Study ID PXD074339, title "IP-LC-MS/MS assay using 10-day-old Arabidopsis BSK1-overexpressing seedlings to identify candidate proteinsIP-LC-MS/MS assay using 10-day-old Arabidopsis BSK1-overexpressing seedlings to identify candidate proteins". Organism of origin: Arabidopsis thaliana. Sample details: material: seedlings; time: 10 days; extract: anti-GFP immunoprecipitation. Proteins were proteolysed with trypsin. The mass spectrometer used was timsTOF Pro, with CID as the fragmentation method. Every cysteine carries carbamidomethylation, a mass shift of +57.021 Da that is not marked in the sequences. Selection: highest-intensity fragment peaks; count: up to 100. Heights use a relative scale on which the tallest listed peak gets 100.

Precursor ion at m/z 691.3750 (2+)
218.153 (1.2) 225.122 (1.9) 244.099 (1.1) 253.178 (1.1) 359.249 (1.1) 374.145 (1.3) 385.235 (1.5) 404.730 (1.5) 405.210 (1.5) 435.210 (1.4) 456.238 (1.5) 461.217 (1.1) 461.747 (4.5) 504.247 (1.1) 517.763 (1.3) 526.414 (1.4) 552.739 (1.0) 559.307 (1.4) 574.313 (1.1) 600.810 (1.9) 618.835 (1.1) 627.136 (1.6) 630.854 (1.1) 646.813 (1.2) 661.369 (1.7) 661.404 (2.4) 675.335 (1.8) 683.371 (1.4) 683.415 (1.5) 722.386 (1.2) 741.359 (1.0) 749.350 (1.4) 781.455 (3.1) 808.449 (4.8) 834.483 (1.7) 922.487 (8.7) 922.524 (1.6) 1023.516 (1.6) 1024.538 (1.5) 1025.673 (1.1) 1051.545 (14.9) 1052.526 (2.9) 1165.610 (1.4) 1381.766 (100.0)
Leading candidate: IRDYLFNELAK
Match confidence: 0.90
Alternative assignments: none
Mods: none | Formula: C64H100N16O18 | Precursor error: -3.4 ppm | Bonds covered: 6 of 10 | Measured neutral mass: 1380.735 Da | Stretches of unproven order: I1-Y4, A10-K11
Fragment matches: 218.153 -> y2, 404.730 -> b6++, 461.747 -> b7++, 517.763 -> b8-NH3++, 574.313 -> y5, 661.369 -> b5, 808.449 -> b6, 834.483 -> y7, 922.487 -> b7, 1051.545 -> b8, 1381.766 -> precursor